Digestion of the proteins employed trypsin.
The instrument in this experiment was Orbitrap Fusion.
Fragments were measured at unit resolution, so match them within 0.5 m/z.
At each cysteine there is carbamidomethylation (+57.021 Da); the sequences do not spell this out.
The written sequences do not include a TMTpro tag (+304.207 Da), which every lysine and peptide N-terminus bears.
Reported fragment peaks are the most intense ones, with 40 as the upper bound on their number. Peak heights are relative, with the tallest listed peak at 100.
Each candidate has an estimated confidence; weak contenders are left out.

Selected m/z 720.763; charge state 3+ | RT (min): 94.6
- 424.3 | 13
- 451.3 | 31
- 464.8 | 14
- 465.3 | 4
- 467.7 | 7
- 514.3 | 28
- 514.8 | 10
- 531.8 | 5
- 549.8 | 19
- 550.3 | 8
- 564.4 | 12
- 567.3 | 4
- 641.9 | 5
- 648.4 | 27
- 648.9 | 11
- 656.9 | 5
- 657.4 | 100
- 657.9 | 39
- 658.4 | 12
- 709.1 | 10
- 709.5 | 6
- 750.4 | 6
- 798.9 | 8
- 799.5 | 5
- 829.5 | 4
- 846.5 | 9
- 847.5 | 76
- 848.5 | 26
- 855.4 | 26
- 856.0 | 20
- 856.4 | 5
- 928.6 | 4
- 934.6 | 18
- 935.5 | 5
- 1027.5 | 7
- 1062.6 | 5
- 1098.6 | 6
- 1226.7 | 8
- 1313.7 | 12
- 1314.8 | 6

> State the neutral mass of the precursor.
First m/z − 1.00728, then × 3: 2159.267 Da.

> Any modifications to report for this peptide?
No, none to report.

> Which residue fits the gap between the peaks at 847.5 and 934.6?
The gap equals 87.1 and corresponds to serine (S), which has a residue mass of 87.0.

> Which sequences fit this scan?
GPEVQLVAQSPWLK
Est. probability: 0.99
Alternative assignments: none

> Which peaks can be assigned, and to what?
ion	m/z
b10^2+	657.4
y4	847.5
y1	451.3
b7^2+	514.3
b10-H2O^2+	648.4
b13^2+	855.4
y4 M+1	848.5
b8^2+	549.8
y5	934.6
b6^2+	464.8
y4^2+	424.3
y2	564.4
b10	1313.7
b13-H2O^2+	846.5
b9	1226.7
b12^2+	798.9
b7	1027.5
y5^2+	467.7
b8	1098.6
y3	750.4
b10 M+1	1314.8
y5 M+1	935.5
y6^2+	531.8
y6	1062.6
y7^2+	567.3
y4-H2O	829.5
b6	928.6

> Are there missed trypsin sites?
There are none.